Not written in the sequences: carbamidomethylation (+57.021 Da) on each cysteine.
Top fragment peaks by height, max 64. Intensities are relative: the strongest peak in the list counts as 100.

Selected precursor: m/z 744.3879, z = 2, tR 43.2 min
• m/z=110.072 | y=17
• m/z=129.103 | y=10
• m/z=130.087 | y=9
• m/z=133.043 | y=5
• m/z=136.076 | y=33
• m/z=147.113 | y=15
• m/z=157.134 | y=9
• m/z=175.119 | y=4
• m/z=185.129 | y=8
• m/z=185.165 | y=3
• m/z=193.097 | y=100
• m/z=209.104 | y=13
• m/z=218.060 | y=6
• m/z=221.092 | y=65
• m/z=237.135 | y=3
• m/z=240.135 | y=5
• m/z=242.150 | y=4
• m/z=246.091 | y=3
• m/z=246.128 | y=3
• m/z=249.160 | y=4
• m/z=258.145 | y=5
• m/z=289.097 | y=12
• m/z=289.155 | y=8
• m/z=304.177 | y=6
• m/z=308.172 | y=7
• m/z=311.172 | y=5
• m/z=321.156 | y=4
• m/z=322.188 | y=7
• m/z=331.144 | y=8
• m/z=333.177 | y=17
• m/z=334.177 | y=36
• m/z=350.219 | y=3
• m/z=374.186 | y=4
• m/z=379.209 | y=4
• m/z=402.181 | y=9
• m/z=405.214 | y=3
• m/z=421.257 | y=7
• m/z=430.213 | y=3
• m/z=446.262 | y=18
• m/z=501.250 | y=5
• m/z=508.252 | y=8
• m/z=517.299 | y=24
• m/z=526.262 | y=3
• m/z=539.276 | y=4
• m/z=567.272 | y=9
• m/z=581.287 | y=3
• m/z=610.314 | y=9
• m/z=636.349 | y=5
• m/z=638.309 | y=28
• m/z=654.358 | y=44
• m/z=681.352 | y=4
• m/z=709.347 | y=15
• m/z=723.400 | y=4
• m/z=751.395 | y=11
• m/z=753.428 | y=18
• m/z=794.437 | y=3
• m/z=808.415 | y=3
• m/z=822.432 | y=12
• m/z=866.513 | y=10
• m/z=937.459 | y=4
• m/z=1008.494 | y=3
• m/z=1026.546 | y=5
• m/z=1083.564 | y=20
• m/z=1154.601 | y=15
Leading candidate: GYLAGCLVHALGEK (confidence 99%)
Modifications: only the fixed ones
Calculated monoisotopic mass: 1486.7602 Da
Intensity explained: 77%
Backbone bonds with an ion: 11 of 13
Source protein: Deoxynucleoside triphosphate triphosphohydrolase SAMHD1 (SAMHD1, Q9Y3Z3)
Species: Homo sapiens
Interpreted peaks: a2 193.10, b2 221.09, y6 654.36, b3 334.18, imm Y 136.08, y5 517.30, y10 1083.56, y7 753.43, y4 446.26, y3 333.18, imm H 110.07, y1 147.11, y11 1154.60, internal-HA 209.10, internal-AGC 289.10, y1-H2O 129.10, y8 866.51, internal-LA-CO 157.13, y1-NH3 130.09, internal-LAGC 402.18, internal-GCL 331.14, internal-LA 185.13, internal-LVHA 421.26, internal-VHA 308.17, internal-HAL 322.19, internal-GC 218.06, imm C(cam) 133.04, y6-H2O 636.35, y9 1026.55, y2-H2O 258.15, internal-LAG 242.15, internal-HALG 379.21, internal-LVH 350.22, internal-GCLV 430.21, internal-VH 237.14, b4 405.21

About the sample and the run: Source species: Homo sapiens. Sample details: clinical group: histologically normal; time: adult; material: monocytes; extract: basic reversed-phase peptide fractionation; method: basic reversed-phase fractionation, LTQ Orbitrap Velos; fraction: 16. Fragmentation mode: HCD.